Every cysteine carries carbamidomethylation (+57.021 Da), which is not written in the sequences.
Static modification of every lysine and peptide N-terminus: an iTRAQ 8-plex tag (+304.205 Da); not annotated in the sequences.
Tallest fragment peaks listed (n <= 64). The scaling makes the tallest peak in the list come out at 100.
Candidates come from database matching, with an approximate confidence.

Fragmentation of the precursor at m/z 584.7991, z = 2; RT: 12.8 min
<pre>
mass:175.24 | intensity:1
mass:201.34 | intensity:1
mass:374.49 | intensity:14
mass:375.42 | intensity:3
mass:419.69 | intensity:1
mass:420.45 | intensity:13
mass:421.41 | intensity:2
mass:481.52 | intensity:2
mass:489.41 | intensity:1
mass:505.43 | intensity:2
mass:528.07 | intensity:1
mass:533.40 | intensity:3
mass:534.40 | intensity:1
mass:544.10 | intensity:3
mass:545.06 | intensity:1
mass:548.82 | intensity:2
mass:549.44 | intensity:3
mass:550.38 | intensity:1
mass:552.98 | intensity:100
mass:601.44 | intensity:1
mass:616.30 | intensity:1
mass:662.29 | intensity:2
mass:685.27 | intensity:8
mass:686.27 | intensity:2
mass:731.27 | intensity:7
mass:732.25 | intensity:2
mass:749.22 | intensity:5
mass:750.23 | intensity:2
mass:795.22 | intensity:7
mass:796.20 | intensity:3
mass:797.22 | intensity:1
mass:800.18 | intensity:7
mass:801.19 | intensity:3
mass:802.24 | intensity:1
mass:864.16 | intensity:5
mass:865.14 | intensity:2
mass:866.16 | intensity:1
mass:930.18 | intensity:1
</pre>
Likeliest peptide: DIM[Oxidation]DAQR
ID confidence: 99%
Alternative assignments: n/a
Chemical formula: C40[13C]7H81N14[15N]O17S
Calculated monoisotopic mass: 1167.5861 Da
Matched intensity: 24%
Bonds covered: 3 of 6
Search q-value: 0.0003
Protein match: Signal recognition particle receptor subunit alpha (Srpra, Q3KRC3)
Protein positions: 406-412
Measured neutral mass: 1167.584 Da
Stretches of unproven order: M3-D4, A5-R7
Peaks accounted for:
374.49 → y3
420.45 → b1
533.40 → b2
795.22 → b4
731.27 → y6-H2O
421.41 → b1 13C
534.40 → b2 13C
732.25 → y6-H2O 13C
796.20 → b4 13C

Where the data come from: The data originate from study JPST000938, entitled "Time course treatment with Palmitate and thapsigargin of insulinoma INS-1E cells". In terms of species, the sample is from Rattus rattus. Experimental condition: material: INS-1E insulinoma cells; strain: INS-1E. enzyme=trypsin. Instrument used: LTQ Orbitrap Velos. Fragmentation used: CID. The fragment scans are low resolution (about ±0.5 m/z).